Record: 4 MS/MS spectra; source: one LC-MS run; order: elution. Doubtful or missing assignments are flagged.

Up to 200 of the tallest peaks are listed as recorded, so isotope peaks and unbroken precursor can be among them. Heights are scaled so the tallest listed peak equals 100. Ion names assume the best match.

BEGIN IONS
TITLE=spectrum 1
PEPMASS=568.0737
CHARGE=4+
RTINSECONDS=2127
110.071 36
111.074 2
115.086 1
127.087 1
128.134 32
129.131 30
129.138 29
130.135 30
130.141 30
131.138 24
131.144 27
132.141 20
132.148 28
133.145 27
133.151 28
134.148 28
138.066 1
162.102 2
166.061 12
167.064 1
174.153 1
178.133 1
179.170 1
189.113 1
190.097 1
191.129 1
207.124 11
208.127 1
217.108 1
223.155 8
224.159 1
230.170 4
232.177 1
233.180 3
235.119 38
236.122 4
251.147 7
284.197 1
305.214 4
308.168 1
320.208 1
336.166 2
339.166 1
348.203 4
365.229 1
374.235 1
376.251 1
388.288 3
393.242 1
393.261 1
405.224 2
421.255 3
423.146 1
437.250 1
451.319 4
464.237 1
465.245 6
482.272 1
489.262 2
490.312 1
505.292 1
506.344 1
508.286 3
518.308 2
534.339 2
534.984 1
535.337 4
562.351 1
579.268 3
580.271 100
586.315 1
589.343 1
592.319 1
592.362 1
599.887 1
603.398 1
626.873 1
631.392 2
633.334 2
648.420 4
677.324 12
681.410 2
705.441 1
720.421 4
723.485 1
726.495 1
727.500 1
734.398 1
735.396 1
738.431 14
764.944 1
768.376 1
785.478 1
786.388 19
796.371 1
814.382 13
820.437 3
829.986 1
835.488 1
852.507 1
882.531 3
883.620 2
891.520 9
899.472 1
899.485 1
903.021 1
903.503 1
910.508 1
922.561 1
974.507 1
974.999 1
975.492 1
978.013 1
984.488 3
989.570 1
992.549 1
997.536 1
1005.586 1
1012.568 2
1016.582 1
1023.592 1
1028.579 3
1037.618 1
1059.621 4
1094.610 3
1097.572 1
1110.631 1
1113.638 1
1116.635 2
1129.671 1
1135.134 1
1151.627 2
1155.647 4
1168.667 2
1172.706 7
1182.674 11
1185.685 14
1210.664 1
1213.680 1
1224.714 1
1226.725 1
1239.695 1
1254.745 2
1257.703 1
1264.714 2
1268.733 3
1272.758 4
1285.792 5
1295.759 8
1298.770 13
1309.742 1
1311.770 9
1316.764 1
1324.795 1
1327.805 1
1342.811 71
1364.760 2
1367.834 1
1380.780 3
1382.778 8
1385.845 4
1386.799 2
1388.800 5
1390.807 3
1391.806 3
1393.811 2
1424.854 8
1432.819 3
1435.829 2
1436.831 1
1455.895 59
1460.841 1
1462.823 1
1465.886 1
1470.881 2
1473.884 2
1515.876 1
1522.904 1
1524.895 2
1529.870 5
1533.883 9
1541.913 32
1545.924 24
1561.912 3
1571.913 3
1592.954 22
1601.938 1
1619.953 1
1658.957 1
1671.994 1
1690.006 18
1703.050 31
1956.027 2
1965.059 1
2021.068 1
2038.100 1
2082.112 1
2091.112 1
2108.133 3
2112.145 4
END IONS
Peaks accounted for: 451.319 y1, 681.410 y3, 738.431 y4, 922.561 y5, 1059.621 y6, 1172.706 y7, 1285.792 y8, 1342.811 y9, 1455.895 y10, 1592.954 y11, 1690.006 y12, 903.021 y13 2+, 465.245 b1, 580.271 b2, 677.324 b3, 814.382 b4, 464.237 b5 2+, 984.488 b6, 1097.572 b7, 1210.664 b8, 562.351 y2-H2O, 720.421 y4-H2O, 1324.795 y9-H2O, 1671.994 y12-H2O, 796.371 b4-H2O, 437.250 a1, 786.388 a4, 1135.134 precursor 2+, 207.124 internal-PH-CO, 235.119 internal-PH, 284.197 internal-IGL, 348.203 internal-PHI, 405.224 internal-PHIG, 421.255 internal-HIGL, 518.308 internal-PHIGL, 631.392 internal-PHIGLL, 110.071 immonium H, 305.214 whole tag, 128.134 reporter ion, 129.131 reporter ion, 129.138 reporter ion, 130.135 reporter ion, 130.141 reporter ion, 131.138 reporter ion, 131.144 reporter ion, 132.141 reporter ion, 132.148 reporter ion, 133.145 reporter ion, 133.151 reporter ion, 134.148 reporter ion, 111.074 immonium H 13C, 208.127 internal-PH-CO 13C, 236.122 internal-PH 13C
Best hit: [TMTpro]-C[Carbamidomethyl]DPHIGLLHR[Dimethyl]GTEK[TMTpro]
Probability: 0.90
Competing matches: nothing close

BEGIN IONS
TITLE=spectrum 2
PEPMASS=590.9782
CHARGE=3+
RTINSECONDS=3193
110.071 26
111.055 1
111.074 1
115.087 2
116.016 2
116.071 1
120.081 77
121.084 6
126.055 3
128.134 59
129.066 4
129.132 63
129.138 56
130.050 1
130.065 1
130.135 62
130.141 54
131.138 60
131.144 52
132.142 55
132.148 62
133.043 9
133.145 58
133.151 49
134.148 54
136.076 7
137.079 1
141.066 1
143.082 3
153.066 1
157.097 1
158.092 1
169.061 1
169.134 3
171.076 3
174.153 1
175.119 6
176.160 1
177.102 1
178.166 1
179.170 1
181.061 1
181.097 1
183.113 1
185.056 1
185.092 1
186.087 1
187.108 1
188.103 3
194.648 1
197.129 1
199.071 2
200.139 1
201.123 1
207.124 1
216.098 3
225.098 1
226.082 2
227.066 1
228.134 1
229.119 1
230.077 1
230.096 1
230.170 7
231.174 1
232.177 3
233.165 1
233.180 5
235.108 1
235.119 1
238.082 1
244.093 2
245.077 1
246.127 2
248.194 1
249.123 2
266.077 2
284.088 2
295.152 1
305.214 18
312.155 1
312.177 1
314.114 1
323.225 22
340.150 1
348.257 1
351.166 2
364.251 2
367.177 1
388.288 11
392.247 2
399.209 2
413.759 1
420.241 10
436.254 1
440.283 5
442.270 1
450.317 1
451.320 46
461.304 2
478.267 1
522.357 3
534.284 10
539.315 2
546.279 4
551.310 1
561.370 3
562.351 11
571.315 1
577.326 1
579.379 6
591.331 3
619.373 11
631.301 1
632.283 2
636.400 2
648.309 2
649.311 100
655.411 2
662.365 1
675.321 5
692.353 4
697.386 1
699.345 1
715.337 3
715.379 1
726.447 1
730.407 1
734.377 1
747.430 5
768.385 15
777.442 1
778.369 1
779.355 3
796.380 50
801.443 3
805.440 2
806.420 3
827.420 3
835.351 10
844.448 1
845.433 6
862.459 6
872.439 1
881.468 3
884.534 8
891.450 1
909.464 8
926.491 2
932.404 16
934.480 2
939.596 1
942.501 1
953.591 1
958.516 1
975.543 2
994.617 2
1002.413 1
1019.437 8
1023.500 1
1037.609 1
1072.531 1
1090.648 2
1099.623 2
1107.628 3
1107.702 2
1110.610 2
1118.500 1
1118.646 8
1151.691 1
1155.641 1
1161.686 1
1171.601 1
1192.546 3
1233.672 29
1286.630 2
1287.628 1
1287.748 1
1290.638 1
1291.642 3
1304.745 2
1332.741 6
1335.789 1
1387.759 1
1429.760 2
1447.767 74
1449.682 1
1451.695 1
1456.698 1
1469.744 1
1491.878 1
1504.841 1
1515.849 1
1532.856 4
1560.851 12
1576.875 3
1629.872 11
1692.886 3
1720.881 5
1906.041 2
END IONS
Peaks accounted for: none made
Best hit: no peptide assigned

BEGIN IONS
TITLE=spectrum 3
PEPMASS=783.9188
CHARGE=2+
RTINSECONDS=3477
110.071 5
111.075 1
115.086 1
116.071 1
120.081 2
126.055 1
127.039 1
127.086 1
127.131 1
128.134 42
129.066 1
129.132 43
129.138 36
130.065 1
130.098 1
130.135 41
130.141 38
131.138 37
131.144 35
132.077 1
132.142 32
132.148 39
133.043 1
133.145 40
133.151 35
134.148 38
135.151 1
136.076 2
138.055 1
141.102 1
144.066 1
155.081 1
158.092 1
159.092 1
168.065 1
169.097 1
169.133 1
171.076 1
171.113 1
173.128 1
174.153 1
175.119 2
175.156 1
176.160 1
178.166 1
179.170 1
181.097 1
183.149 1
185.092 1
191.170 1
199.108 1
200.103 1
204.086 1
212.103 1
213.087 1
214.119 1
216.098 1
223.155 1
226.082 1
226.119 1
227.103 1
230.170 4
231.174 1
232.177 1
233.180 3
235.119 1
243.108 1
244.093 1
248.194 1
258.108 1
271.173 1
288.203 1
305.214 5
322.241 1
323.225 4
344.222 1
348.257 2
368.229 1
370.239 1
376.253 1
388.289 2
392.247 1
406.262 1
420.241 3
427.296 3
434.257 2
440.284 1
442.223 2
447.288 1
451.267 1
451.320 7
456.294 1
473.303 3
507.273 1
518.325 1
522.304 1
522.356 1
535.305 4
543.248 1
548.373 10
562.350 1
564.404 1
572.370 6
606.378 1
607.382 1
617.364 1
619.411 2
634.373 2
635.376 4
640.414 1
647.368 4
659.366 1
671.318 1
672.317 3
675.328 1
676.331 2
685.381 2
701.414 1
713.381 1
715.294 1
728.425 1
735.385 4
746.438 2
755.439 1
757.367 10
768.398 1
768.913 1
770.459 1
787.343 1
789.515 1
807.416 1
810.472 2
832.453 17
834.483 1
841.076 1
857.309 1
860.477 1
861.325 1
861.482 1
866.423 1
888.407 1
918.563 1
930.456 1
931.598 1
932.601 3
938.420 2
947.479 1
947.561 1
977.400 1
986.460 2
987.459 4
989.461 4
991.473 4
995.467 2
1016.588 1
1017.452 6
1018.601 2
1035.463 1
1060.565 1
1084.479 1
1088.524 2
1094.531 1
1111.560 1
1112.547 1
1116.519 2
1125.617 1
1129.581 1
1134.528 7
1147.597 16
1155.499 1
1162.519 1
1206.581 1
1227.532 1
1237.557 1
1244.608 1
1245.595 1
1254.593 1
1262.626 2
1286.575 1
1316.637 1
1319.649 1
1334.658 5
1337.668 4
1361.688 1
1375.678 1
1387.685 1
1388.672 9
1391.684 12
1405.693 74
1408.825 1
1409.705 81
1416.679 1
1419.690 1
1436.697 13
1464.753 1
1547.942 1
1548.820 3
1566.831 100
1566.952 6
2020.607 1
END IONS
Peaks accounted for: 451.320 y1, 701.414 y3, 832.453 y4, 947.479 y5, 1060.565 y6, 1147.597 y7, 420.241 b1, 507.273 b2, 735.385 b4, 866.423 b5, 1017.452 b6, 1116.519 b7, 930.456 y5-NH3, 1129.581 y7-H2O, 392.247 a1, 989.461 a6, 1088.524 a7, 1566.831 precursor, 305.214 whole tag, 127.131 reporter ion, 128.134 reporter ion, 129.132 reporter ion, 129.138 reporter ion, 130.135 reporter ion, 130.141 reporter ion, 131.138 reporter ion, 131.144 reporter ion, 132.142 reporter ion, 132.148 reporter ion, 133.145 reporter ion, 133.151 reporter ion, 134.148 reporter ion, 135.151 reporter ion
Best hit: [TMTpro]-DSLDMEVK[TMTpro] + a sodium ion in place of a proton (+21.982 Da) (site open)
Probability: 0.40
Competing matches: another sequence or form (prob. 0.60)

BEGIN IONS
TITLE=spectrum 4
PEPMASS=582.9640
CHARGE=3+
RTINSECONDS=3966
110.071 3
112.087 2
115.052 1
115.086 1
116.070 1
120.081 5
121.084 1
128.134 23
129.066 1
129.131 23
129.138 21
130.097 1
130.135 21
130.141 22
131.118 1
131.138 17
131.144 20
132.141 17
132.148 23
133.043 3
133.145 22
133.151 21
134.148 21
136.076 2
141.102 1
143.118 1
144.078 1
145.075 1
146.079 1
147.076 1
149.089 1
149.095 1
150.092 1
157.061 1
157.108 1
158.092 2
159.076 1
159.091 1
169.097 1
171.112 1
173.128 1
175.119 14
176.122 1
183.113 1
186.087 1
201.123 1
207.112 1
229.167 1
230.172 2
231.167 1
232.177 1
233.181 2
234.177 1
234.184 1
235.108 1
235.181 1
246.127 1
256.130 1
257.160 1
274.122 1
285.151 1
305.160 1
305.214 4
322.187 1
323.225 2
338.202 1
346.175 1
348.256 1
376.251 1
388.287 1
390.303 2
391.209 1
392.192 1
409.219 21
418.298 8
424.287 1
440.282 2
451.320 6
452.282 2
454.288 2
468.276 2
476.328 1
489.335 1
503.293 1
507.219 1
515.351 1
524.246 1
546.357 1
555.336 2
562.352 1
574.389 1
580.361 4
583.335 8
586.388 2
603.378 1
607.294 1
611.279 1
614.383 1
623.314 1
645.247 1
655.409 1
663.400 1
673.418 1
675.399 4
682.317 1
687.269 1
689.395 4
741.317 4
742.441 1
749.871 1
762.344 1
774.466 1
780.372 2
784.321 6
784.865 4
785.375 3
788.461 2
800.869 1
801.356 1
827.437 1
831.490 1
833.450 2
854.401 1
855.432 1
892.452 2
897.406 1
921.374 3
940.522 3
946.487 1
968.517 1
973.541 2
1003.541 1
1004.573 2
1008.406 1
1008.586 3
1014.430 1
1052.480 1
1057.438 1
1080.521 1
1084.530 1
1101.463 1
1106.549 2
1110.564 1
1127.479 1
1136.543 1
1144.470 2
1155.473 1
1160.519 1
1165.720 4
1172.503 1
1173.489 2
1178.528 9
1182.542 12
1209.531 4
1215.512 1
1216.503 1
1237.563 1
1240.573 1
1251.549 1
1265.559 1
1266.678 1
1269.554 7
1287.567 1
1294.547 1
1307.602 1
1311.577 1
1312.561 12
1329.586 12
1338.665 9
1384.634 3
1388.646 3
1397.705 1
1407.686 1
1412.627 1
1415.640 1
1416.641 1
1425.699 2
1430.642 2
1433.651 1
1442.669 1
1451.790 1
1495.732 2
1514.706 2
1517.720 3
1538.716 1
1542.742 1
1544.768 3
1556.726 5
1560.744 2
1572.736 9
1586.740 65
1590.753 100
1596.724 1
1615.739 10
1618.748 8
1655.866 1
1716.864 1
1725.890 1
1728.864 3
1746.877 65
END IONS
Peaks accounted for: 175.119 y1, 322.187 y2, 409.219 y3, 801.356 y7, 1329.586 y12, 418.298 b1, 515.351 b2, 586.388 b3, 673.418 b4, 833.450 b5, 1338.665 b10, 1425.699 b11, 157.108 y1-H2O, 158.092 y1-NH3, 305.160 y2-NH3, 391.209 y3-H2O, 392.192 y3-NH3, 687.269 y6-NH3, 784.321 y7-NH3, 897.406 y8-NH3, 1057.438 y9-NH3, 1144.470 y10-NH3, 1215.512 y11-NH3, 1311.577 y12-H2O, 1312.561 y12-NH3, 655.409 b4-H2O, 1407.686 b11-H2O, 390.303 a1, 1397.705 a11, 1746.877 precursor, 256.130 internal-PAS, 112.087 immonium R-NH3, 120.081 immonium F, 133.043 immonium C(cam), 305.214 whole tag, 128.134 reporter ion, 129.131 reporter ion, 129.138 reporter ion, 130.135 reporter ion, 130.141 reporter ion, 131.138 reporter ion, 131.144 reporter ion, 132.141 reporter ion, 132.148 reporter ion, 133.145 reporter ion, 133.151 reporter ion, 134.148 reporter ion, 121.084 immonium F 13C, 176.122 y1 13C
Best hit: [TMTpro]-LPASC[Carbamidomethyl]LPASDSFR with a sodium ion in place of a proton (+21.982 Da); the site is not settled
Probability: 0.90
Competing matches: nothing close

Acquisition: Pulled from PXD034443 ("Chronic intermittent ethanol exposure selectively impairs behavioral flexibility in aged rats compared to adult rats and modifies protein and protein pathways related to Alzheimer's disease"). The sample analysed here came from Rattus norvegicus. Conditions of this sample: material: hippocampus; time: aged (70 weeks old at start); tmt mix: ethanol gavage and water gavage rats; fraction: 17. The digesting enzyme was trypsin. For these measurements the instrument was Q Exactive HF.